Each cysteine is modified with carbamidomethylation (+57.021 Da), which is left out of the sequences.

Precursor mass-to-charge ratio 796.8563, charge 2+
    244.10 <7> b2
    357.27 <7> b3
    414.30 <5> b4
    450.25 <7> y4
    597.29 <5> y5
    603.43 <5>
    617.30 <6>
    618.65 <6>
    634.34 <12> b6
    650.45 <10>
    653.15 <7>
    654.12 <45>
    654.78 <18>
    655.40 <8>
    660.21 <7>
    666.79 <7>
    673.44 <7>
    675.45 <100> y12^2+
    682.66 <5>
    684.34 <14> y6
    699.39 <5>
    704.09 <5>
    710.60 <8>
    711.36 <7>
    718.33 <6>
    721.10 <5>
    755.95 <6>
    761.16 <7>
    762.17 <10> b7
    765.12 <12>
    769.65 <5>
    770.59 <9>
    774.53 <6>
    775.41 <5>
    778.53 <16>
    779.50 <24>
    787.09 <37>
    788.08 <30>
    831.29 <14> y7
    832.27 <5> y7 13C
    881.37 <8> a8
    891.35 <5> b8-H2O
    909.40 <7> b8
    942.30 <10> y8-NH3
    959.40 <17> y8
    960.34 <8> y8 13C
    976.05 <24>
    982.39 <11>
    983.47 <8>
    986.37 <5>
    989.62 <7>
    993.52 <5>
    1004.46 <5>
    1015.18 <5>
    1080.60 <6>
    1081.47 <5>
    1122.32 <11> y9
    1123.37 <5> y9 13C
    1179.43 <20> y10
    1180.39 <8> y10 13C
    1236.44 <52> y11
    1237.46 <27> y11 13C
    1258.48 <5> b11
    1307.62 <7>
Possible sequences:
1. GWLGGYQM[Oxidation]SFDTSK [99%]
PTMs: oxidation on M8 | Observed mass: 1591.698 Da | Order taken from the database: G1-W2, T12-K14

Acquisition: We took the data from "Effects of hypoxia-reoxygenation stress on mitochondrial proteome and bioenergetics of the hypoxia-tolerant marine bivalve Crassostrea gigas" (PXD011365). Origin (species): Magallana gigas. Sample details: material: gill mitochondria; extract: phosphoprotein-enriched mitochondrial proteins. Proteolysis was carried out with trypsin. Fragmentation: CID. Low-resolution MS/MS; allow 0.5 m/z on fragment masses.